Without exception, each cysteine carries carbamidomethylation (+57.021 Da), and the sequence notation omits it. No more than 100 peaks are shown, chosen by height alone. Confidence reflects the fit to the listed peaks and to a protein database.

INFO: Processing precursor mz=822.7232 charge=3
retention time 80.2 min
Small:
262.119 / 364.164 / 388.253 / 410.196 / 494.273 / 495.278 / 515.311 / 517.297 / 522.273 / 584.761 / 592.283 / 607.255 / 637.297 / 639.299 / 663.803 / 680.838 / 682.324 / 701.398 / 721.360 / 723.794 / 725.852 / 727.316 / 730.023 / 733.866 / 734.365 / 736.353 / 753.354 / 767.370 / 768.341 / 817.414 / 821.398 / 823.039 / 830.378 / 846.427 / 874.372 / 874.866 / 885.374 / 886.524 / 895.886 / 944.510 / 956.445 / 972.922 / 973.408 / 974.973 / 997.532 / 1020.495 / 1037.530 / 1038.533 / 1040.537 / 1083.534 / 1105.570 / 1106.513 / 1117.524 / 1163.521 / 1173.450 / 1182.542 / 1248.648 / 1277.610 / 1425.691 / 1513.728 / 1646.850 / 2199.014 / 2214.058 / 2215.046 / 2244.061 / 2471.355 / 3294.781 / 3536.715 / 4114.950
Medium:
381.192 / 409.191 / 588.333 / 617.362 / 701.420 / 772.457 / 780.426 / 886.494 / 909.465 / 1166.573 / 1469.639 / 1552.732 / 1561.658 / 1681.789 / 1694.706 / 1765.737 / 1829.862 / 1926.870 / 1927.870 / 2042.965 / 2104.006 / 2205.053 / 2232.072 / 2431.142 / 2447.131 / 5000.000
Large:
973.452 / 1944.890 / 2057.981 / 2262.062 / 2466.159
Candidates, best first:
#1 GFGFIDFESHEDAQNAIAELQK [0.99]
PTMs: none; Molecular formula: C110H160N28O37; Precursor mass error: -0.9 ppm; Intensity explained: 53%; Order not fixed by the main ion series: G1-F2, F7-S9, H10-Q14, L20-K22
Identified fragments: 388.253 y3, 517.297 y4, 588.333 y5, 701.420 y6, 772.457 y7, 886.494 y8, 733.866 y13^2, 1829.862 y16, 1944.890 y17, 2057.981 y18, 2205.053 y19, 2262.062 y20, 262.119 b3, 409.191 b4, 522.273 b5, 637.297 b6, 1694.706 b15, 1765.737 b16, 997.532 y9-17, 1926.870 y17-18, 1020.495 y18-18^2, 2244.061 y20-18, 874.372 b16-18^2, 381.192 a4, 494.273 a5, 2466.159 prec, 410.196 b4 isotope, 734.365 y13^2 isotope, 874.866 b16-18^2 isotope, 1927.870 y17-18 isotope

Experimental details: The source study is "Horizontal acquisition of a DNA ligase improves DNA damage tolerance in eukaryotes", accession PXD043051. The sample material stems from Adineta vaga. The proteins had been digested by trypsin. MS instrument: timsTOF Pro.